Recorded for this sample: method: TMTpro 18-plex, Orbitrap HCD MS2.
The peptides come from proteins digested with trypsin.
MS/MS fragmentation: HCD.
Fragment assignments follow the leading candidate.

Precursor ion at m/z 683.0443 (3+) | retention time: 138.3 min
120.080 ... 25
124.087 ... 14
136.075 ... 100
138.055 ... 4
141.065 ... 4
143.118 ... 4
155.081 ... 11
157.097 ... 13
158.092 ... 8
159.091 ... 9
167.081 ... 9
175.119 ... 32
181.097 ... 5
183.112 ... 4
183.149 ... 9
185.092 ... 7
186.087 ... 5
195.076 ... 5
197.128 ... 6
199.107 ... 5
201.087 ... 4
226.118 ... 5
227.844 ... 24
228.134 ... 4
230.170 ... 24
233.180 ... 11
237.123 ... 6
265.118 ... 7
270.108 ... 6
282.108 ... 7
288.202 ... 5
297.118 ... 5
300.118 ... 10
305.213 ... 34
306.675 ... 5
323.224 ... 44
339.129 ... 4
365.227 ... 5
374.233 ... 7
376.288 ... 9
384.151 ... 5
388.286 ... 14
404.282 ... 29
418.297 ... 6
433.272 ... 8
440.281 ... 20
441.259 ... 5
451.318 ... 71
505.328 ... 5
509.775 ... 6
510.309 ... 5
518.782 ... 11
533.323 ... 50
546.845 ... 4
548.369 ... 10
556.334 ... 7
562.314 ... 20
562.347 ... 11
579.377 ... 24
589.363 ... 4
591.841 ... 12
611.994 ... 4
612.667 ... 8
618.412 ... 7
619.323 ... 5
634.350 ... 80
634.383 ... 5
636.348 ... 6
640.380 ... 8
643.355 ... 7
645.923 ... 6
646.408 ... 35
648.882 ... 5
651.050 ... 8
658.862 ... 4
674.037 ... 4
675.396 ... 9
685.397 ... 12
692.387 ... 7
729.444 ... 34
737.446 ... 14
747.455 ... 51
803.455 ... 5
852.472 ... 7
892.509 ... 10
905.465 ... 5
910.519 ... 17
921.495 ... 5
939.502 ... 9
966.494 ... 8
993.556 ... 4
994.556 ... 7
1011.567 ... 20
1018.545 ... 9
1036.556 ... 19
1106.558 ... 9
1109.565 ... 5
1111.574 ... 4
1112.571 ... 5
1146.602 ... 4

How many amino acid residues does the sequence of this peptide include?
Length: 13 residues.

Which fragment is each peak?
mz,ion
136.08,imm(Y)
157.10,PS-CO internal
167.08,PS-H2O internal
181.10,TP-H2O internal
185.09,PS internal
199.11,TP internal
237.12,TY-CO internal
265.12,TY internal
282.11,PSD-H2O internal
300.12,PSD internal
305.21,cleaved tag
376.29,a1
404.28,b1
451.32,y1
505.33,a2
509.78,y7-H2O 2+
518.78,y7 2+
533.32,b2
562.35,y2-NH3
579.38,y2
618.41,a3
646.41,b3
729.44,b4-H2O
737.45,y4
747.46,b4
852.47,y5
892.51,b5-H2O
910.52,b5
921.50,y6-H2O
939.50,y6
993.56,b6-H2O
1011.57,b6
1018.55,y7-H2O
1036.56,y7

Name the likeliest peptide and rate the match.
1) (+304.21)-VEITYTPSDGTQK(+304.21) 99%

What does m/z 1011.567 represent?
You are looking at b6 at m/z 1011.567, which corresponds to the first 6 residues (VEITYT), charge 1+.

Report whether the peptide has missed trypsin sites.
The peptide contains none.

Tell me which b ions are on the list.
b1, b2, b3, b4, b5 and b6.

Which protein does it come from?
Isocitrate dehydrogenase [NADP] cytoplasmic (IDH1, O75874), residues 152 to 164.